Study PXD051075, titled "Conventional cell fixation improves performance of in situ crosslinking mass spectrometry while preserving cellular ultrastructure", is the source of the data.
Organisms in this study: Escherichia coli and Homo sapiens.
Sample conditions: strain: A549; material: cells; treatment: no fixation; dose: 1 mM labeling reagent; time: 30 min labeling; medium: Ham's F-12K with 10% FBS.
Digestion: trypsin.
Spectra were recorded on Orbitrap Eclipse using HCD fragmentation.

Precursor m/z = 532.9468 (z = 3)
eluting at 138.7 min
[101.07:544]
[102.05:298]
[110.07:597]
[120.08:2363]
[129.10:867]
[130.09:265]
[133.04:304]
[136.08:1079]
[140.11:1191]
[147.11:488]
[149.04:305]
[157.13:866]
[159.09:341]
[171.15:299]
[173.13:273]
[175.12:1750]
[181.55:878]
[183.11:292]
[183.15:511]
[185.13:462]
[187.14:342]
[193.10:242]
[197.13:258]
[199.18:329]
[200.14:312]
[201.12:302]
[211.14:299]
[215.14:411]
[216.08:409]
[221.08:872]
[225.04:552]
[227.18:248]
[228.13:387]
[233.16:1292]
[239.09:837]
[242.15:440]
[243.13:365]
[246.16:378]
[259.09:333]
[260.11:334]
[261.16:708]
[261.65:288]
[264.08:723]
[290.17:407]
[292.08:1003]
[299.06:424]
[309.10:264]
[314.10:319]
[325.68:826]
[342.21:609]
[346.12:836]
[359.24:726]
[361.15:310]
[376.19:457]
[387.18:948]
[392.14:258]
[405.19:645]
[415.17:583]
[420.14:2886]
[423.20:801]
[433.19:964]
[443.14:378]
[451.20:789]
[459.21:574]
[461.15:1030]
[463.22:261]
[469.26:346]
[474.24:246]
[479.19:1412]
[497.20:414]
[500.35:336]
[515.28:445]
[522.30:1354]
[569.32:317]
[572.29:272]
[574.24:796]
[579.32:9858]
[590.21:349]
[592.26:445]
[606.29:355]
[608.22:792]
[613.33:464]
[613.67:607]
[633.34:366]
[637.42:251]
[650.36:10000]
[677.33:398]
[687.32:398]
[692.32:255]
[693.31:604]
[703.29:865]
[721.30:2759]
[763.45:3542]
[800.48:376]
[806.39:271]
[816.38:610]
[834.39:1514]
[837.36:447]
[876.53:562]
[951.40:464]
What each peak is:
  175.12 y1
  359.24 y2
  522.30 y3
  261.65 y3 2+
  579.32 y4
  290.17 y4 2+
  650.36 y5
  325.68 y5 2+
  763.45 y6
  876.53 y7
  261.16 b2
  376.19 b3
  463.22 b4
  592.26 b5
  721.30 b6
  834.39 b7
  342.21 y2-NH3
  633.34 y5-NH3
  703.29 b6-H2O
  816.38 b7-H2O
  233.16 a2
  693.31 a6
  806.39 a7
  157.13 internal LA-CO
  185.13 internal LA
  199.18 internal IL-CO
  215.14 internal EI-CO
  227.18 internal IL
  242.15 internal LAG
  243.13 internal EI
  259.09 internal EE
  346.12 internal SEE
  459.21 internal SEEI
  461.15 internal DSEE
  102.05 imm(E)
  120.08 imm(F)
  136.08 imm(Y)
Potential peptides:
1. IFDSEEILAGYK[Propionyl]R | 0.90
Elemental formula: C73H113N17O23; Theoretical neutral mass: 1595.8195 Da; Error: -0.6 ppm; Share of listed intensity explained: 60%; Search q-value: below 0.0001; From protein: Asparagine--tRNA ligase, cytoplasmic (NARS1, O43776)